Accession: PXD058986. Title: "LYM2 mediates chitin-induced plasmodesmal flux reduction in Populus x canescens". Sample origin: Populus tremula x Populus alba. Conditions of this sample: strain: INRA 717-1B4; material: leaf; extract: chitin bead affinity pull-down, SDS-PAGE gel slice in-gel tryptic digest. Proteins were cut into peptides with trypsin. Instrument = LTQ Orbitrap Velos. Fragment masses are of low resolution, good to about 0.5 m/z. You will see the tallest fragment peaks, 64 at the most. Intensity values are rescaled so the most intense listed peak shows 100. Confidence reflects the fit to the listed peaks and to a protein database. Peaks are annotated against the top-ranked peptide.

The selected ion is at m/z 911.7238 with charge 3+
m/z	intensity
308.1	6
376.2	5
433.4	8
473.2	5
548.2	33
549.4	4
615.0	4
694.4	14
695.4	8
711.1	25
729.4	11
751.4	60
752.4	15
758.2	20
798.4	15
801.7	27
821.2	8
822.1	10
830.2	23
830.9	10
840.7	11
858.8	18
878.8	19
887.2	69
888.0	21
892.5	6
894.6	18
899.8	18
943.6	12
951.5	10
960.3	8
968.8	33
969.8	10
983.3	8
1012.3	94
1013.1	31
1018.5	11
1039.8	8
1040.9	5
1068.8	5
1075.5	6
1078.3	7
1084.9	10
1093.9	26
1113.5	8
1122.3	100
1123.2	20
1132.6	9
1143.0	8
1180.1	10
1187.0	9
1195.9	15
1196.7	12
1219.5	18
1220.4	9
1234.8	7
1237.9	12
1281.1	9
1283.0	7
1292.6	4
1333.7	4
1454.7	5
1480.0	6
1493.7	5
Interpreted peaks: 433.4 y5; 694.4 y8 +GGF; 751.4 y9 +G; 951.5 y11 +SL; 729.4 y17 2+; 758.2 y18 2+ +G; 801.7 y19 2+ +S; 830.2 y20 2+ +G; 858.8 y21 2+ +G; 887.2 y22 2+ +G; 968.8 y23 2+ +Y; 1012.3 y24 2+ +S; 1093.9 y25 2+ +Y; 1122.3 y26 2+ +G; 1195.9 y27 2+ +F; 548.2 b7; 798.4 b9 +YS; 1018.5 b11 +YG; 1075.5 b12 +G; 1132.6 b13 +G; 1219.5 b14 +S; 1333.7 b16 +GG; 473.2 b6-H2O; 549.4 b7 isotope; 695.4 y8 isotope; 752.4 y9 isotope; 1220.4 b14 isotope
Matches: {"[Formyl]-GGGGSFGYSYGGGSGGGFSASSLGGGFGGGSR": "very likely"}
PTMs: formylation on the N-terminus
Backbone bonds with an ion: 16 of 31
From protein: Keratin, type I cytoskeletal 9 (KRT9, P35527)